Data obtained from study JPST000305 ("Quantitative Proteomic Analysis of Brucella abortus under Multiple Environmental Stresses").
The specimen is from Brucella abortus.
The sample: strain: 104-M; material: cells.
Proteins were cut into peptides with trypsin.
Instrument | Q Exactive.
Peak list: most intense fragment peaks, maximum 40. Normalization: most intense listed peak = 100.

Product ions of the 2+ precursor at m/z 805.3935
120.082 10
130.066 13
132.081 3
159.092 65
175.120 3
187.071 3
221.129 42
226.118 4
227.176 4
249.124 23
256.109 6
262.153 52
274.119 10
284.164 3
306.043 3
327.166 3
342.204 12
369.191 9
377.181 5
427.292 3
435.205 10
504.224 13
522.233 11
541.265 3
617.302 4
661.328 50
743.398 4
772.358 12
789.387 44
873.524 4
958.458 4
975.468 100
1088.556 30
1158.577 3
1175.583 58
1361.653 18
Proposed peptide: TFWSLWQGNLDSR
Conf.: confident, 99%
PTMs: none
Share of listed intensity explained: 88%
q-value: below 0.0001
Protein: UDP-N-acetylglucosamine--N-acetylmuramyl-(pentapeptide) pyrophosphoryl-undecaprenol N-acetylglucosamine transferase (murG, Q57C78)
Observed mass: 1608.772 Da
Order not shown by the fragments: T1-F2, G8-L10
Matched peaks: y(1) 175.120; y(2) 262.153; y(3) 377.181; y(6) 661.328; y(7) 789.387; y(8) 975.468; y(9) 1088.556; y(10) 1175.583; y(11) 1361.653; b(2) 249.124; b(3) 435.205; b(4) 522.233; y(7)-NH3 772.358; b(4)-H2O 504.224; b(5)-H2O 617.302; a(2) 221.129; int(WS-H2O) 256.109; int(WS) 274.119; Imm-F 120.082; Imm-W 159.092